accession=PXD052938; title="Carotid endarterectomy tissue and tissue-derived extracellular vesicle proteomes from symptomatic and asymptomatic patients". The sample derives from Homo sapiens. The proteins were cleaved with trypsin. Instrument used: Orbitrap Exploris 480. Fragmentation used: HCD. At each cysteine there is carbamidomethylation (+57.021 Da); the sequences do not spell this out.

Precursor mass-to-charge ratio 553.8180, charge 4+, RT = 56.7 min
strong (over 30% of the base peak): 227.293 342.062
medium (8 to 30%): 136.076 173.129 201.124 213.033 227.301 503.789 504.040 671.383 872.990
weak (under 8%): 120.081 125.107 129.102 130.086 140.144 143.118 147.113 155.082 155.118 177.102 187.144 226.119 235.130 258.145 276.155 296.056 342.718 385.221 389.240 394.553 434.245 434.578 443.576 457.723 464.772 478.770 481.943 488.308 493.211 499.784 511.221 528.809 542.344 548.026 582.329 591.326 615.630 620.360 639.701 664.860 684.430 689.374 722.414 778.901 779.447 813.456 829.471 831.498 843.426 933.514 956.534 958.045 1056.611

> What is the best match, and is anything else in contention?
  LSPGISTIHLHPQFPVVIEK - almost certain

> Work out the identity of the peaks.
m/z 120.081: immonium F
m/z 129.102: y1-H2O
m/z 130.086: y1-NH3
m/z 147.113: y1
m/z 173.129: a2
m/z 201.124: b2
m/z 258.145: y2-H2O
m/z 276.155: y2
m/z 342.718: y6 2+
m/z 389.240: y3
m/z 481.943: y12 3+
m/z 488.308: y4
m/z 503.789: y18 4+
m/z 504.040: y18 4+ iso1
m/z 528.809: y9 2+
m/z 582.329: y15 3+
m/z 671.383: y18 3+
m/z 684.430: y6
m/z 722.414: y12 2+
m/z 829.471: y14 2+
m/z 831.498: y7
m/z 872.990: y15 2+
m/z 958.045: y17 2+
m/z 1056.611: y9